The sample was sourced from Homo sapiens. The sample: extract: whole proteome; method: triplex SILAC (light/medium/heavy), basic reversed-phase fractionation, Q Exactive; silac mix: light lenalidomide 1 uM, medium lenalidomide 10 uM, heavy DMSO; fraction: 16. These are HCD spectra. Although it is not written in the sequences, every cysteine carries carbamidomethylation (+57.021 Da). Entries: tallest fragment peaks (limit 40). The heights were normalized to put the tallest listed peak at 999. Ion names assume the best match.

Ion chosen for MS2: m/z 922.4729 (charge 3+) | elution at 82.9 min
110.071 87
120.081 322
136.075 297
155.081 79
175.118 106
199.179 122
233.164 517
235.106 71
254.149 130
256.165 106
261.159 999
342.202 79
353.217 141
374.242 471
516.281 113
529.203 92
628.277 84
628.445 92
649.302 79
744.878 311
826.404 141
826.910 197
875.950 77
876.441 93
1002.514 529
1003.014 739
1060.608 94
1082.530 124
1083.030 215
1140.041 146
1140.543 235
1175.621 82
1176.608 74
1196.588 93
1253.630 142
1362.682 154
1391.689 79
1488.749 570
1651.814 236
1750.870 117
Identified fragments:
628.445,y6
1060.608,y10
1175.621,y11 +D
1391.689,y13 +SE
1488.749,y14 +P
744.878,y14^2
1651.814,y15 +Y
826.404,y15^2
1750.870,y16 +V
875.950,y16^2
1002.514,y19^2 +PGV
1082.530,y20^2 +C
1140.041,y21^2 +D
1196.588,y22^2 +I
261.159,b2 +IF
374.242,b3 +L
233.164,a2
155.081,PG internal
254.149,PGV internal
256.165,GVV internal
342.202,LID internal
353.217,PGVV internal
516.281,PGVVY internal
120.081,Imm-F
136.075,Imm-Y
826.910,y15^2+i
1003.014,y19^2+i
1083.030,y20^2+i
1140.543,y21^2+i
Peptide call: IFLIDCPGVVYPSEDSETDIVLKGV
Assignment confidence: fairly confident, 90%
Alternatives: nothing close
Modified residues: only the fixed ones
Theoretical neutral mass: 2764.3881 Da
Explained intensity: 87%
Source protein: Nucleolar GTP-binding protein 2 (GNL2, Q13823)
Stretches of unproven order: I1-F2, P7-V9, S13-E14, S16-D19, I20-V25